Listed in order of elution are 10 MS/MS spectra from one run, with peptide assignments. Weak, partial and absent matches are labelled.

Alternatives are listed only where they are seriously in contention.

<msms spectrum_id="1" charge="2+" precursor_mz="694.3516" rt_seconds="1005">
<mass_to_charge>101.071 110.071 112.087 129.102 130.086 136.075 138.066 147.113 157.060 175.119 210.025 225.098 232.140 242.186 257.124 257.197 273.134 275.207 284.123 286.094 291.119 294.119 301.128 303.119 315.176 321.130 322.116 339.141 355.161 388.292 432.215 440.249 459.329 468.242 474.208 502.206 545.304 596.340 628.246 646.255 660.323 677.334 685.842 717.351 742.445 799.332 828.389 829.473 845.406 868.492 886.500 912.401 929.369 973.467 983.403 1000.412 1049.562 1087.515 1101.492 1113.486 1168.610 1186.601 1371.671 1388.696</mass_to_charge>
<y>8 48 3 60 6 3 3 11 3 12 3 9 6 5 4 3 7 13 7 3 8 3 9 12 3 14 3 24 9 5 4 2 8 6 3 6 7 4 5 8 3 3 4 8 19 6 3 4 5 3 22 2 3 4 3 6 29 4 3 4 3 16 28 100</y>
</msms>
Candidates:
1. NSHYGSPGEALKK (confidence 0.75)
What each peak is: imm. H 110.071 | y1-H2O+ 129.102 | y1-NH3+ 130.086 | imm. Y 136.075 | y1+ 147.113 | SH internal 225.098 | LK internal 242.186 | y2-H2O+ 257.197 | HY-CO internal 273.134 | y2+ 275.207 | PGE internal 284.123 | HY internal 301.128 | b3-H2O+ 321.130 | b3-NH3+ 322.116 | b3+ 339.141 | PGEA internal 355.161 | y3+ 388.292 | y4+ 459.329 | PGEAL internal 468.242 | a4+ 474.208 | b4+ 502.206 | PGEALK internal 596.340 | b6-H2O+ 628.246 | b6+ 646.255 | prec-NH3++ 685.842 | y7+ 742.445 | y8+ 829.473 | y9-H2O+ 868.492 | y9+ 886.500 | b9+ 929.369 | b10+ 1000.412 | y10+ 1049.562 | b11+ 1113.486 | y11-H2O+ 1168.610

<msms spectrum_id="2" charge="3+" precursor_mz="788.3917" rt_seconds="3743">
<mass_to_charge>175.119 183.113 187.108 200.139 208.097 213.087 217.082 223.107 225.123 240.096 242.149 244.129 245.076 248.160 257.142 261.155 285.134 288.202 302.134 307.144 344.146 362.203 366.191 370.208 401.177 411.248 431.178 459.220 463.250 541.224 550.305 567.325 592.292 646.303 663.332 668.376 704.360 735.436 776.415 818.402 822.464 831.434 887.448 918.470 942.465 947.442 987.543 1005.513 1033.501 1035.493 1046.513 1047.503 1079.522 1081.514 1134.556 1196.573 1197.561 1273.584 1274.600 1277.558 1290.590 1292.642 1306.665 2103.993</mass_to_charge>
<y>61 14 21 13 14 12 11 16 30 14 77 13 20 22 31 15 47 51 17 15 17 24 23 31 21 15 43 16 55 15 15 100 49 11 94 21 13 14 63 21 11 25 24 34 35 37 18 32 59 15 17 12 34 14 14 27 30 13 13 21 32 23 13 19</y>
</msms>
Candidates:
1. IQQVDTDKETAQ(deam)TQLAETNTK (confidence 0.75)
2. IQQVDTDKETAQTQLAETNTK via the M+1 peak (confidence 0.25)
What each peak is (best match): b2-NH3+ 225.123 | b2+ 242.149 | y2+ 248.160 | ETA internal 302.134 | y3+ 362.203 | b3+ 370.208 | VDTD internal 431.178 | y4+ 463.250 | y5+ 592.292 | y6-NH3+ 646.303 | y6+ 663.332 | y7+ 776.415 | y8-NH3+ 887.448 | y9+ 1005.513 | y10+ 1134.556 | y19-H2O+ 2103.993

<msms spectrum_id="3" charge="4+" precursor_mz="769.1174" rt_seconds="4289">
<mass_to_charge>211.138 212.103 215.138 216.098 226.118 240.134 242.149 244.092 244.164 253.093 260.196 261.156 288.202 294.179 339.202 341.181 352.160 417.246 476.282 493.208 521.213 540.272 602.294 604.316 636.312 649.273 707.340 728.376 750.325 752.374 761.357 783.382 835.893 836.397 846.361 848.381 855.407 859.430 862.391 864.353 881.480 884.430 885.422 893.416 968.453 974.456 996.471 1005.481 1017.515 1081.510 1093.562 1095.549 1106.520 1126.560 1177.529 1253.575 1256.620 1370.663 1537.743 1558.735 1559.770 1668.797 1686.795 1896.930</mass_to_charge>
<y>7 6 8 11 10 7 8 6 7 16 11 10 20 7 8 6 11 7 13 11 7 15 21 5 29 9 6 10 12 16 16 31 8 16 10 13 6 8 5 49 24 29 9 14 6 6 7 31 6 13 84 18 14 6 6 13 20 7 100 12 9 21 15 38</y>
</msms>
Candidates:
1. GYYHQTNPSQPIQSTNYPDKNVYTTR via the M+1 peak (confidence 0.90)
Calculated mass: 3071.4373 Da
Intensity explained: 34%
Protein: Calponin-homology (CH) domain-containing protein (A0A3Q0KLK5)
What each peak is: QPI internal 339.202 | PDK internal 341.181 | b4+ 521.213 | y4+ 540.272 | b5+ 649.273 | b6+ 750.325 | b7-H2O+ 846.361 | b7+ 864.353 | y7+ 881.480 | y9+ 1093.562 | y10+ 1256.620 | y11+ 1370.663 | y13+ 1558.735 | y14-H2O+ 1668.797 | y14+ 1686.795 | y16+ 1896.930

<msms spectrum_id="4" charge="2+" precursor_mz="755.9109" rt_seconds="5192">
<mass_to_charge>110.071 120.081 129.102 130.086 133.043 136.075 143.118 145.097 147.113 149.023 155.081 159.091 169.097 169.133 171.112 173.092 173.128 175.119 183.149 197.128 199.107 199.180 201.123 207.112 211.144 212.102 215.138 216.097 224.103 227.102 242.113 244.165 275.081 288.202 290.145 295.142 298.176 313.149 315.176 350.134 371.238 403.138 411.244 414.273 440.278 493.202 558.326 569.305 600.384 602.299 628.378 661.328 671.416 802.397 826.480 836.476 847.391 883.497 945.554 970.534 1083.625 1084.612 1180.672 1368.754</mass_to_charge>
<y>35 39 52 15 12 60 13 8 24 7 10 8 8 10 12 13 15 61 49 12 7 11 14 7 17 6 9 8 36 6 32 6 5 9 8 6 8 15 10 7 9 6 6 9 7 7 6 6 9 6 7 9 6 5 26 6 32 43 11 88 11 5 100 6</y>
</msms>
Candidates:
1. ATSAPISGPEAAALVR (confidence 0.99)
Calculated mass: 1509.8151 Da
Error: -5.2 ppm
Intensity explained: 38%
Specificity: one end was not made by the enzyme
What each peak is: a2+ 145.097 | b2-H2O+ 155.081 | b2+ 173.092 | y1+ 175.119 | b3-H2O+ 242.113 | PIS internal 298.176 | b4-H2O+ 313.149 | y6+ 600.384 | y8+ 826.480 | y9+ 883.497 | y10+ 970.534 | y11+ 1083.625 | y12+ 1180.672

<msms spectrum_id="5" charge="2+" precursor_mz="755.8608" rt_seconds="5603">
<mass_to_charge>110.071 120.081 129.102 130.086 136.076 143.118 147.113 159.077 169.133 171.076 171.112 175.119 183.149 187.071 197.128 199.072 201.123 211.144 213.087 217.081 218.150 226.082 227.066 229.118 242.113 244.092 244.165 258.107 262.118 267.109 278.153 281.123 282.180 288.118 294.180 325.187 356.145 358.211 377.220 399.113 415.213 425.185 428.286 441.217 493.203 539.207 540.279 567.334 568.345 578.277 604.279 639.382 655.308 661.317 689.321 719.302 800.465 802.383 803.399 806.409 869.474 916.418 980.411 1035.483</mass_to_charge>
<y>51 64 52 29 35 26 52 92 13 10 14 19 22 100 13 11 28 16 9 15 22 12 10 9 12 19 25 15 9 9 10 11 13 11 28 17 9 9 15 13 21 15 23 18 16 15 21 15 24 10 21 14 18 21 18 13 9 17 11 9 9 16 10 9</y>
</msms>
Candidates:
1. DAASGGFVNLYHMK via the M+1 peak (confidence 0.70)
What each peak is: imm. H 110.071 | imm. F 120.081 | y1-H2O+ 129.102 | y1-NH3+ 130.086 | imm. Y 136.076 | y1+ 147.113 | a2+ 159.077 | b2+ 187.071 | b3+ 258.107 | GGF internal 262.118 | y2+ 278.153 | y3+ 415.213 | y4+ 578.277

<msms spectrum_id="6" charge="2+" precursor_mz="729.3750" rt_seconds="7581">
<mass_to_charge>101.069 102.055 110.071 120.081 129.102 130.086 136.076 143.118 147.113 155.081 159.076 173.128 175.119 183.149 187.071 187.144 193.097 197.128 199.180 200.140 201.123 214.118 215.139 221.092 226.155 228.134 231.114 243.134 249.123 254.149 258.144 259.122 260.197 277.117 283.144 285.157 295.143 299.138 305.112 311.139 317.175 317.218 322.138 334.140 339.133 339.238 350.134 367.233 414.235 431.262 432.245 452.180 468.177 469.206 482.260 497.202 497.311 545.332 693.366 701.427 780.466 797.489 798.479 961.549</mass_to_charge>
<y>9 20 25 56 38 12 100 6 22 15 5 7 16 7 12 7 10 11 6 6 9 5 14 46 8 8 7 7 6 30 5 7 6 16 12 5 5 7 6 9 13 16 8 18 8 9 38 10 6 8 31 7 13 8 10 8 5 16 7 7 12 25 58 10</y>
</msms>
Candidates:
1. YGEFYPGVIN(deam)GLK (confidence 0.90)
Calculated mass: 1456.7238 Da
Error: +8.0 ppm
Intensity explained: 67%
Protein: Fragile X related 1, frx1 (G4VBN1)
What each peak is: imm. E 102.055 | imm. F 120.081 | y1-H2O+ 129.102 | y1-NH3+ 130.086 | imm. Y 136.076 | y1+ 147.113 | PG internal 155.081 | GE-CO internal 159.076 | GE internal 187.071 | a2+ 193.097 | b2+ 221.092 | EF-CO internal 249.123 | PGV internal 254.149 | y2+ 260.197 | EF internal 277.117 | FY-CO internal 283.144 | FY internal 311.139 | y3+ 317.218 | a3+ 322.138 | GEF internal 334.140 | b3+ 350.134 | PGVI internal 367.233 | y4-H2O+ 414.235 | y4+ 432.245 | a4+ 469.206 | PGVIN(deam) internal 482.260 | b4+ 497.202 | y5+ 545.332 | y8+ 798.479

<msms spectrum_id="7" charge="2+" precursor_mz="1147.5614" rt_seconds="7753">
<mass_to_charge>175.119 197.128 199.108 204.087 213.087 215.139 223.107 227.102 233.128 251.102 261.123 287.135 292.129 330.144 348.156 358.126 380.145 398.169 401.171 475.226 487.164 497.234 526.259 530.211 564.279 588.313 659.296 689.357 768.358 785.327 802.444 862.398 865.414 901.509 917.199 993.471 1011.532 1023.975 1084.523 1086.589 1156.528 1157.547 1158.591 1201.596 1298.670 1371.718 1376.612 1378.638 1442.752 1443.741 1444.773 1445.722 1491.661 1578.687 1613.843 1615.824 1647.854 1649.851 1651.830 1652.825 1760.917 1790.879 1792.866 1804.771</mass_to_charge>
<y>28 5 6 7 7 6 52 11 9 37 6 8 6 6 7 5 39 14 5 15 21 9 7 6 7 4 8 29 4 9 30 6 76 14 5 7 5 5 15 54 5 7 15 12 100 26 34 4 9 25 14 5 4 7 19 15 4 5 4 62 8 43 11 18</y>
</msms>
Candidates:
1. SNDSEFGLAGGVFTQNLATAHR via the M+2 peak (confidence 0.60)
2. QDRSISRSPGMVNC(cam)SVISGSR via the M+1 peak (confidence 0.10)
What each peak is (best match): y1+ 175.119 | y9+ 1011.532 | y10+ 1158.591 | y13+ 1371.718 | y14+ 1442.752

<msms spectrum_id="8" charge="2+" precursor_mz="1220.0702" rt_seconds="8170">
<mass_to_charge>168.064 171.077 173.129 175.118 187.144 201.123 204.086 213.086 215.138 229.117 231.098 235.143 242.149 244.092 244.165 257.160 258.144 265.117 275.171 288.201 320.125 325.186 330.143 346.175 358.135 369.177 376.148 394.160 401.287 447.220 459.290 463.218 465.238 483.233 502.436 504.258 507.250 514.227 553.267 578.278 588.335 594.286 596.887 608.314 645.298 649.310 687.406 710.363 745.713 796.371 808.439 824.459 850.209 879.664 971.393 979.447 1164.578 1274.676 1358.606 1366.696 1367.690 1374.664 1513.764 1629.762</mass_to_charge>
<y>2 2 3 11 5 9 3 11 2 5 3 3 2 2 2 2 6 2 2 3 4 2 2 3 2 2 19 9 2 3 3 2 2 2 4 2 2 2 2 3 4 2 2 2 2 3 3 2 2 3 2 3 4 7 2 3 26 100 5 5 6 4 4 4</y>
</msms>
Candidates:
1. ETYVTSEDFGQDLEHVEALQK via the M+1 peak (confidence 0.99)
Calculated mass: 2437.1285 Da
Intensity explained: 33%
Protein: Spectrin alpha chain (A0A5K4F8H0)
What each peak is: b2-H2O+ 213.086 | b2+ 231.098 | y2-H2O+ 257.160 | y2-NH3+ 258.144 | y2+ 275.171 | DFG internal 320.125 | b3-H2O+ 376.148 | b3+ 394.160 | y4+ 459.290 | TYVT internal 465.238 | y5+ 588.335 | b5+ 594.286 | y6+ 687.406 | y7+ 824.459 | y10-NH3+ 1164.578 | y12+ 1366.696 | y12+ M+1 1367.690 | y13+ 1513.764

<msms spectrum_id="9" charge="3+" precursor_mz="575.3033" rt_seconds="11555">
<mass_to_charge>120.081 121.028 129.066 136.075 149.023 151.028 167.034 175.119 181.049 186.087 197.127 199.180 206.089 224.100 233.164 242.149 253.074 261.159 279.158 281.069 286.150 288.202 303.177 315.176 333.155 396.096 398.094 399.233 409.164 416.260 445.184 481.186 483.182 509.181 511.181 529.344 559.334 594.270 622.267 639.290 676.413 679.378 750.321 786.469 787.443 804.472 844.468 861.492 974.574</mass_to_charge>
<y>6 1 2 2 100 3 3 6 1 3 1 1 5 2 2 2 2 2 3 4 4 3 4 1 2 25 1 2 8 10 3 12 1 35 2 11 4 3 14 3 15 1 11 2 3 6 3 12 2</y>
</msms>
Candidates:
1. C(pyrocam)HDLLQIGQFLIQR (confidence 0.75)
What each peak is: imm. F 120.081 | y1+ 175.119 | GQ internal 186.087 | FL-CO internal 233.164 | LQ internal 242.149 | a2+ 253.074 | FL internal 261.159 | b2+ 281.069 | y2-NH3+ 286.150 | y2+ 303.177 | GQF internal 333.155 | b3+ 396.096 | y3-NH3+ 399.233 | y3+ 416.260 | a4+ 481.186 | b4+ 509.181 | y4+ 529.344 | a5+ 594.270 | b5+ 622.267 | y5+ 676.413 | b6+ 750.321 | y6-NH3+ 787.443 | y6+ 804.472 | y7-NH3+ 844.468 | y7+ 861.492 | y8+ 974.574

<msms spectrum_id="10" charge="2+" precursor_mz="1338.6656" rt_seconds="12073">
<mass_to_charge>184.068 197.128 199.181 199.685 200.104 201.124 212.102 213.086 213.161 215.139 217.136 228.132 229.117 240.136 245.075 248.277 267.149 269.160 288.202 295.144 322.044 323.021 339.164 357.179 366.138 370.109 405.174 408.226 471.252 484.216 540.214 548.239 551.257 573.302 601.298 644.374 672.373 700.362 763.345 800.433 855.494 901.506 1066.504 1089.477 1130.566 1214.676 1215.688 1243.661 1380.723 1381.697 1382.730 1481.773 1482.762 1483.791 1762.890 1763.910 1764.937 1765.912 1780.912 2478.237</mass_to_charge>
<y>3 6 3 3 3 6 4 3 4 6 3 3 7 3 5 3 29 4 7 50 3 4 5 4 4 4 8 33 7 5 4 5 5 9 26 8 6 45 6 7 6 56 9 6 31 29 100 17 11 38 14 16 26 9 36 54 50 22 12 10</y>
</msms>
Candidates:
1. FFLIEDMAN(deam)LTHLNDASVLENLR (confidence 0.90)
Calculated mass: 2675.3265 Da
Error: -3.7 ppm
Intensity explained: 41%
What each peak is: a2+ 267.149 | y2+ 288.202 | b2+ 295.144 | LEN-H2O internal 339.164 | LEN internal 357.179 | b3+ 408.226 | y5+ 644.374 | y8+ 901.506 | y10+ 1130.566 | y11+ 1243.661 | y12+ 1380.723 | y13+ 1481.773 | y16-H2O+ 1762.890 | y16-NH3+ 1763.910 | y16+ 1780.912

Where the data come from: The sample under study is from Schistosoma mansoni. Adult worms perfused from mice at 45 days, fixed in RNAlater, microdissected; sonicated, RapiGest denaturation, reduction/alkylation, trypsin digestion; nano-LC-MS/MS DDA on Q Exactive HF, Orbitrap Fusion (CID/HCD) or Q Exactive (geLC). Sample details: material: male posterior third (back end); time: adult, 45 days after mouse infection; sex: male. Peptides were produced with trypsin as the protease.